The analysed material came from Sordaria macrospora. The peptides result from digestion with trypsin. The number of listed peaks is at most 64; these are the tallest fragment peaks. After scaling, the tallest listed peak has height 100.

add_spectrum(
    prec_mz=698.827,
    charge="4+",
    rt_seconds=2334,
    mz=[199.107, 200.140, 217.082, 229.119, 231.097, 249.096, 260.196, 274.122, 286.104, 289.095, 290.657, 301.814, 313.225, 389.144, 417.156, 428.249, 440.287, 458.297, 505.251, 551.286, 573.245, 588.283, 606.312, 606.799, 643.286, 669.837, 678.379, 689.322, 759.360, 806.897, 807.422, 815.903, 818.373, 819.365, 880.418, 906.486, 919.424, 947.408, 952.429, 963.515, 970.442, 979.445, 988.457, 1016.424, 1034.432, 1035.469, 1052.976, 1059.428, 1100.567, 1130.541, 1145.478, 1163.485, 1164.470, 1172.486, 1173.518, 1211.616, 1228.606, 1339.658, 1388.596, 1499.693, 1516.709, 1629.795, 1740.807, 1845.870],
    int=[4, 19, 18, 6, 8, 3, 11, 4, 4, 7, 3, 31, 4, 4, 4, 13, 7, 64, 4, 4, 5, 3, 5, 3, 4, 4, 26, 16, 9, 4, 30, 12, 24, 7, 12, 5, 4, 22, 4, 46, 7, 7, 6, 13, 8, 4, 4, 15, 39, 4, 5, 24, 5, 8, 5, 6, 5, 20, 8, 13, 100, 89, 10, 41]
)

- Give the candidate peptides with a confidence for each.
  AKIDC(cam)TEESELC(cam)QQHGVEGYPTLK
Estimated probability: 99%
Alternative assignments: nothing close

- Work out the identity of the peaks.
  m/z 199.107: int. PT
m/z 200.140: b2
m/z 217.082: int. ES
m/z 229.119: int. ID
m/z 231.097: int. TE
m/z 260.196: y2
m/z 274.122: int. LC(cam)
m/z 289.095: int. C(cam)Q
m/z 313.225: b3
m/z 417.156: int. C(cam)QQ
m/z 428.249: b4
m/z 440.287: y4-H2O
m/z 458.297: y4
m/z 573.245: b10-H2O++
m/z 588.283: b5
m/z 606.312: y11-NH3++
m/z 669.837: y12-H2O++
m/z 678.379: y6
m/z 689.322: b6
m/z 806.897: y14-NH3++
m/z 807.422: y7
m/z 818.373: b7
m/z 906.486: y8
m/z 947.408: b8
m/z 963.515: y9
m/z 979.445: y17-NH3++
m/z 1016.424: b9-H2O
m/z 1034.432: b9
m/z 1100.567: y10
m/z 1145.478: b10-H2O
m/z 1163.485: b10
m/z 1211.616: y11-NH3
m/z 1339.658: y12-NH3
m/z 1499.693: y13-NH3
m/z 1516.709: y13
m/z 1629.795: y14
m/z 1740.807: y15-H2O
m/z 1845.870: y16

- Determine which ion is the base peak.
  The ion observed at m/z 1516.709 is y13. It represents the last 13 residues (CQQHGVEGYPTLK), charge 1+.

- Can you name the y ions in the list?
  y2, y4, y6, y7, y8, y9, y10, y13, y14 and y16.